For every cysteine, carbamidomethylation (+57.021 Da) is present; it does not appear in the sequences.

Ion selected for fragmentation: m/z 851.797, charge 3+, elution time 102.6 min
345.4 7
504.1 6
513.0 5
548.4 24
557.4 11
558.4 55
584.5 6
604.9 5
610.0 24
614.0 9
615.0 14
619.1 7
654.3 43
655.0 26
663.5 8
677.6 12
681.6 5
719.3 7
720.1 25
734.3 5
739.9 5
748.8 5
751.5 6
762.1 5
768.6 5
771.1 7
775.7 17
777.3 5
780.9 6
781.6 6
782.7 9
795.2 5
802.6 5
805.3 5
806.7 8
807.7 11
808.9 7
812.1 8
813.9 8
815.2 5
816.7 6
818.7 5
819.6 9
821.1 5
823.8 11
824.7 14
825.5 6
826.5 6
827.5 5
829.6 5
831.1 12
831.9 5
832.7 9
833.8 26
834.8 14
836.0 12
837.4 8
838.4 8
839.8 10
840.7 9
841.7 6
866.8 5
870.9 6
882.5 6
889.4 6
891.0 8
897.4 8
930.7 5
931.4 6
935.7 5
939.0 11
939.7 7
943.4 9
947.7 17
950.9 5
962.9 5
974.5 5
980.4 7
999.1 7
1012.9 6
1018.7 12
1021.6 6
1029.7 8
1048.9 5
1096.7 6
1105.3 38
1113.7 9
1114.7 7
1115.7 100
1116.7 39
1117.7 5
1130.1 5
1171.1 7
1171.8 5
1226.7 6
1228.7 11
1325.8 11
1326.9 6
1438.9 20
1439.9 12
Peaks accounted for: y3 345.4; y6 677.6; y9 947.7; y10 1018.7; y11 1115.7; y11²⁺ 558.4; y12 1228.7; y12²⁺ 615.0; b8 681.6; b10 882.5; b15 1325.8; b16 1438.9; b16²⁺ 720.1; b19²⁺ 832.7; b21²⁺ 939.0; b24²⁺ 1105.3; y24-H2O²⁺ 1113.7; b15-H2O²⁺ 654.3; b19-H2O²⁺ 823.8; y11+i 1116.7; b15+i 1326.9; b16+i 1439.9
Matches: {"VIPGGSVASNLATSALPAGNVFNAPTK": 0.99}
Modifications: none; Chemical formula: C113H185N31O36; Monoisotopic mass: 2552.3599 Da; Bond coverage: 9 of 26; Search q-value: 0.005; Protein: SR-related and CTD-associated factor 8 (SCAF8, Q9UPN6); Species: Homo sapiens; Cleavage: one end was not made by the enzyme

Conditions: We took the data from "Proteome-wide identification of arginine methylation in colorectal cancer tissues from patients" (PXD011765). Species: Homo sapiens. Recorded for this sample: material: colon tumour tissue, pooled from 10 patients; clinical group: colorectal cancer stage II and III. Protease used: trypsin. Which instrument and fragmentation? LTQ Orbitrap Velos and CID. Fragment m/z values are accurate only to about 0.5.